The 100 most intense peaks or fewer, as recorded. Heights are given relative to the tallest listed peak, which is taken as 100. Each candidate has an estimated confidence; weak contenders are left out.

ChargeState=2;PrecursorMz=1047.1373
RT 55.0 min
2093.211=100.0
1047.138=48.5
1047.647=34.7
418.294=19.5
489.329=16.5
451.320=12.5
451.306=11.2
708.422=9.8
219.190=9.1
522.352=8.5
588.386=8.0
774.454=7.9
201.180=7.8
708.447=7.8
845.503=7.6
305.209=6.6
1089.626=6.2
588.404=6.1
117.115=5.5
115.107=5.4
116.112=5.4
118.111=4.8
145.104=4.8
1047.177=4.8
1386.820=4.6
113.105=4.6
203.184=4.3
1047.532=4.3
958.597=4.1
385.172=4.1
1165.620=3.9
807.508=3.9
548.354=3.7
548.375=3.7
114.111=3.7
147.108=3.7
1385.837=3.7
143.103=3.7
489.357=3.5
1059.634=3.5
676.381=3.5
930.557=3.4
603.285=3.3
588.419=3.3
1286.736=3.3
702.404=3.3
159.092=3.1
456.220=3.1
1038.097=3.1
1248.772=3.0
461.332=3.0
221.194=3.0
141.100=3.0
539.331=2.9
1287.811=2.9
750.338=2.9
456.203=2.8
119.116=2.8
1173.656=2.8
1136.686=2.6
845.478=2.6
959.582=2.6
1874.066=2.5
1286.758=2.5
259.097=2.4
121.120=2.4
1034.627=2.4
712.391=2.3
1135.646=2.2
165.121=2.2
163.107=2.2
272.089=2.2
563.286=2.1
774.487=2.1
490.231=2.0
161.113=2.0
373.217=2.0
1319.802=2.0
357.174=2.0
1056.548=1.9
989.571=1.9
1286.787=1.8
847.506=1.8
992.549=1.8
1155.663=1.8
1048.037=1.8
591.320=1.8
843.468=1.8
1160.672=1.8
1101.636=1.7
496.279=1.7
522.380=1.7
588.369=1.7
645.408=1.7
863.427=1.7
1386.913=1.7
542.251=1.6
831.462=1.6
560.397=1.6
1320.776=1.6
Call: (+304.21)-LAVGEALTNLVWAK(+304.21)
Est. probability: 0.99
Modified residues: an iTRAQ 8-plex tag on the N-terminus and an iTRAQ 8-plex tag on K14; Monoisotopic mass: 2092.2506 Da; Precursor error: +4.5 ppm; Share of listed intensity explained: 42%; Cleavages seen: 11 of 13; Order not shown by the fragments: G4-E5, N9-L10
Peak annotations: reporter ion 113.105 | reporter ion 114.111 | reporter ion 115.107 | reporter ion 116.112 | reporter ion 117.115 | reporter ion 118.111 | reporter ion 119.116 | reporter ion 121.120 | imm W 159.092 | b1 418.294 | y1 451.320 | a2 461.332 | b2 489.329 | y2 522.352 | a3 560.397 | b3 588.404 | y3 708.447 | b5 774.454 | y4 807.508 | b6 845.503 | b7 958.597 | y6 1034.627 | precursor++ 1047.138 | precursor++ 13C 1047.647 | b8 1059.634 | b9-H2O 1155.663 | y8 1248.772 | b10 1286.758 | y9 1319.802 | b11 1385.837

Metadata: The analysed material came from Arachis hypogaea. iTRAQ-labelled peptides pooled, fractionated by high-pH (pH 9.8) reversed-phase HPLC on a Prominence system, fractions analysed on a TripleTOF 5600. The proteins were cleaved with trypsin. The instrument used was TripleTOF 5600.